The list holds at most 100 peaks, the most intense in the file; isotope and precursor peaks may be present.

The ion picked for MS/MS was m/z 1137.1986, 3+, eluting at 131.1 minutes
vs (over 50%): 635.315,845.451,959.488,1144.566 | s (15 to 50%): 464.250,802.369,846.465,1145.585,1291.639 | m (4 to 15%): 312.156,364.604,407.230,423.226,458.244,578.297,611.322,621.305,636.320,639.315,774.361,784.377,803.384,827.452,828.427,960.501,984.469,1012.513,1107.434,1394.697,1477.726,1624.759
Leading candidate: LGYSAFYPLPDVAFEDM(ox)DAFGQNPIGNGPYK [90%]
Modified residues: oxidation on M17
Chemical formula: C158H221N35O48S
Monoisotopic mass: 3408.5649 Da
Explained intensity: 82%
Residues the ladder does not order: L1-F6, P8-L9, P10-A13, F14-D16, D18-A19, G21-Q22, P24-I25, P29-K31
Interpreted peaks: 312.156 (internal PDV); 407.230 (y3); 423.226 (y8++); 464.250 (y4); 578.297 (y5); 611.322 (a6); 621.305 (b6-H2O); 635.315 (y6); 636.320 (y6 M+1); 639.315 (b6); 784.377 (b7-H2O); 802.369 (b7); 828.427 (y8-NH3); 845.451 (y8); 959.488 (y9); 1012.513 (b9); 1144.566 (y11); 1291.639 (y12); 1394.697 (b13); 1477.726 (y14); 1624.759 (y15)

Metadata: Organism of origin: Microbacterium sp. Experimental condition: strain: Viu2A. Peptides were generated by digestion with trypsin. Spectrometer: Q Exactive HF.